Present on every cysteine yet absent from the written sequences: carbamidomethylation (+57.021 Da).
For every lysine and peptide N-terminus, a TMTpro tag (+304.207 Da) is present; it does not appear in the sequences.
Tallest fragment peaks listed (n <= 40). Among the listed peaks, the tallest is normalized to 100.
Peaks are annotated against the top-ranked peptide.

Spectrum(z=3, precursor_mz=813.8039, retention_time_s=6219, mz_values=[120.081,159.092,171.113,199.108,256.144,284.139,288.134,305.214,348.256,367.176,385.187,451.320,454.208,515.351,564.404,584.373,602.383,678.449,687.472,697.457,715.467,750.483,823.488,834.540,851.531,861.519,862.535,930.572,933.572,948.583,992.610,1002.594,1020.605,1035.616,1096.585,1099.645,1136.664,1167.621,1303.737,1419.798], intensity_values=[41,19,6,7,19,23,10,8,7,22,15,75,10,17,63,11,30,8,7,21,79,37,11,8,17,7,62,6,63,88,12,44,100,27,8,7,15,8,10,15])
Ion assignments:
mz,ion
451.320,y1 +K
564.404,y2 +L
750.483,y3 +W
851.531,y4 +T
948.583,y5 +P
1035.616,y6 +S
1136.664,y7 +T
1419.798,y9 +PW
515.351,b2 +PI
602.383,b3 +S
715.467,b4 +L
862.535,b5 +F
933.572,b6 +A
1020.605,b7 +S
1303.737,b9 +PW
930.572,y5-H2O
584.373,b3-H2O
697.457,b4-H2O
1002.594,b7-H2O
1099.645,b8-H2O
687.472,a4
834.540,a5
992.610,a7
171.113,int PT-CO
199.108,int PT
256.144,int PW-CO
284.139,int PW
288.134,int WT
367.176,int PWT-H2O
385.187,int PWT
120.081,imm. F
159.092,imm. W
305.214,intact tag
Peptide candidates:
  PISLFASPWTSPTWLK: 0.99
Modified residues: only the fixed ones
Molecular formula: C106[13C]14H181N21[15N]4O28
Calculated mass: 2438.3859 Da
Intensity explained: 94%
Bond coverage: 13 of 15
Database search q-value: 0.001
From protein: Glucosylceramidase (Gba1, B2RYC9)
Protein positions: 190-205
Protein's organism: Rattus norvegicus
Precursor neutral mass: 2438.390 Da
Order not shown by the fragments: P1-I2, P8-W9

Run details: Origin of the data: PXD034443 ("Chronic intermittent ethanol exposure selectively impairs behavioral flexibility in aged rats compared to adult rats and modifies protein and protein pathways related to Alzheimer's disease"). This sample is of Rattus norvegicus origin. Protein cleavage by trypsin. Analysis was carried out on Q Exactive HF.